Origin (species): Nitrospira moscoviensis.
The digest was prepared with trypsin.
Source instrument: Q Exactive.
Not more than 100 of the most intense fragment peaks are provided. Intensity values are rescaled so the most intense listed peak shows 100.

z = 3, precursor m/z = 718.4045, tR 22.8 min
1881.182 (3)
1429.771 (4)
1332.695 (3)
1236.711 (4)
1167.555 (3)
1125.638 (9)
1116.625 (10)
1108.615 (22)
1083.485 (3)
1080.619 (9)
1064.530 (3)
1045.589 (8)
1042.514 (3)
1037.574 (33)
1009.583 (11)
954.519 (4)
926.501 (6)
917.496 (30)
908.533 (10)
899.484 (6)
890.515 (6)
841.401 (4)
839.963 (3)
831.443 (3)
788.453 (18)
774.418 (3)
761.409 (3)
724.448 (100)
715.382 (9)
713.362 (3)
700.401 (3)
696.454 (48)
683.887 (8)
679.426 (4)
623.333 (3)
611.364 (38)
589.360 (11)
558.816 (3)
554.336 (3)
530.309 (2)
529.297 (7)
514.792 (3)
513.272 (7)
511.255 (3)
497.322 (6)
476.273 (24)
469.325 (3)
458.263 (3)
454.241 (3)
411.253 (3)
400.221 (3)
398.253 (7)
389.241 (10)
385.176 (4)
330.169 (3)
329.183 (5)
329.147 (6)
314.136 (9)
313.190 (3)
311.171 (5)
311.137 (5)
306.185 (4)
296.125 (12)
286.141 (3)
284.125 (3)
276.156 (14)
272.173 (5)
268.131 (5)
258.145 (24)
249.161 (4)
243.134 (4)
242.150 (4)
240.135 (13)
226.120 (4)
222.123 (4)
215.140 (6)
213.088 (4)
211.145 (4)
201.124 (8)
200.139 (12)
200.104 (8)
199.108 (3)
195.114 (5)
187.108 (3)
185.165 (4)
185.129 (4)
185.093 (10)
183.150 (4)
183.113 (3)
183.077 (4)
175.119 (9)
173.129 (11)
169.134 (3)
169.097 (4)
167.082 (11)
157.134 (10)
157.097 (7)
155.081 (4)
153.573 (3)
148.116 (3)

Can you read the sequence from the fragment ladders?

In neutral form, the 3+ precursor at m/z 718.4045 has a mass of 2152.192 Da.

y ladder, starting at 19.018 for water plus a proton, read from the C-terminus:
y2 276.156: +257.138 = a gap consistent with E + K, or R + T
y3 389.241: +113.085 = L/I
y4 476.273: +87.032 = S
y5 589.360: +113.087 = L/I
y7 788.453: +199.093 = a gap consistent with A + Q
y8 917.496: +129.043 = E
y9 1045.589: +128.093 = K
y10 1116.625: +71.036 = A
y12 1332.695: +216.070 = a gap consistent with D + T, or E + S
The gap from the last y ion to the whole peptide (MH+) is 820.50, which corresponds to an unresolved gap

Here is the b series, read from the N-terminus and starting from a proton (1.007):
b? 398.253: +397.246 = an unresolved gap
b? 497.322: +99.069 = V
b? 554.336: +57.014 = G
b? 611.364: +57.028 = G
b? 724.448: +113.084 = L/I
b? 908.533: +184.085 = a gap consistent with P + S
b? 1037.574: +129.041 = E
b? 1108.615: +71.041 = A
b? 1236.711: +128.096 = K

From b 724.448, y 1332.695 and the neutral mass: 97.06 = P
From b 908.533, y 1332.695 and the neutral mass: 87.02 = S

Reading, N- to C-terminus: [gap 397.246]VGGLPSEAKE[gap 199.093]LSL[gap 257.138] (unresolved stretches are given as masses). L is written for L/I.

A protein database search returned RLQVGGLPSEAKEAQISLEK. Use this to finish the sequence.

Gap 397.246 -> RLQ (397.244)
Gap 199.093 -> AQ (199.096)
Gap 257.138 -> EK (257.138)
Peptide mass: 2152.185 Da (calculated).

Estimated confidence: very strong, 99%
Labelled peaks: {"y2": 276.156, "y3": 389.241, "y4": 476.273, "y5": 589.360, "y7": 788.453, "y8": 917.496, "y9": 1045.589, "y10": 1116.625, "y10++": 558.816, "y11++": 623.333, "y12": 1332.695, "y13": 1429.771, "y13++": 715.382, "b3": 398.253, "b4": 497.322, "b4++": 249.161, "b5": 554.336, "b6": 611.364, "b6++": 306.185, "b7": 724.448, "b8++": 411.253, "b9": 908.533, "b10": 1037.574, "b11": 1108.615, "b12": 1236.711, "y2-H2O": 258.145, "y4-H2O": 458.263, "y8-H2O": 899.484, "y9-NH3++": 514.792, "b9-H2O": 890.515, "b15-NH3++": 774.418, "a4": 469.325, "a7": 696.454, "a10": 1009.583, "a11": 1080.619, "int(VG)": 157.097, "int(PS-H2O)": 167.082, "int(IS-CO)": 173.129, "int(IS-H2O)": 183.113, "int(LP-CO)": 183.150, "int(PS)": 185.093, "int(AQ)": 200.104, "int(AK)": 200.139, "int(IS)": 201.124, "int(LP)": 211.145, "int(LE-CO)": 215.140, "int(LQ)": 242.150, "int(LE)": 243.134, "int(PSE-H2O)": 296.125, "int(EAQ-H2O)": 311.137, "int(EAK-H2O)": 311.171, "int(AQI)": 313.190, "int(PSE)": 314.136, "int(EAQ)": 329.147, "int(EAK)": 329.183, "int(SLE)": 330.169, "int(AKEA)": 400.221, "int(PSEAK)": 513.272}